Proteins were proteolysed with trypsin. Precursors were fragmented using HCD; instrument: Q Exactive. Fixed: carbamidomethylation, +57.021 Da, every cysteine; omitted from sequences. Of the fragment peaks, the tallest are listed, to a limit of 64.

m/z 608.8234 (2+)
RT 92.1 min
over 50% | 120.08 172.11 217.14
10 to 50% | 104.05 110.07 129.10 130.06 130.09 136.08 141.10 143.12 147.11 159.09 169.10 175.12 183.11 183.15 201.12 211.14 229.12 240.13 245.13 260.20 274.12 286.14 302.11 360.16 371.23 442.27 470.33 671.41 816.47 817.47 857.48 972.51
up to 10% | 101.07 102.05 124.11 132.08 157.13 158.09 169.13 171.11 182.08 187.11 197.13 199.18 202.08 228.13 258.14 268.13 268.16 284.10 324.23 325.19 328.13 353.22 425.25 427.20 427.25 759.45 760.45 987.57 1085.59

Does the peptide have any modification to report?
No, nothing to report.

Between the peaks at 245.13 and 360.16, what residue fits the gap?
The match is aspartate (D): gap 115.03, residue mass 115.03.

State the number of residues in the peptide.
10 residues long.

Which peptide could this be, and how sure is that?
MLDWSNPLLK, probability 99%

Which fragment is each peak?
| m/z | ion |
|---|---|
| 104.05 | Imm-M |
| 129.10 | y1-H2O |
| 130.09 | y1-NH3 |
| 147.11 | y1 |
| 159.09 | Imm-W |
| 217.14 | a2 |
| 245.13 | b2 |
| 260.20 | y2 |
| 324.23 | internal-PLL |
| 325.19 | internal-NPL |
| 360.16 | b3 |
| 470.33 | y4 |
| 671.41 | y6 |
| 857.48 | y7 |
| 972.51 | y8 |
| 1085.59 | y9 |

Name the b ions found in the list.
b2 and b3.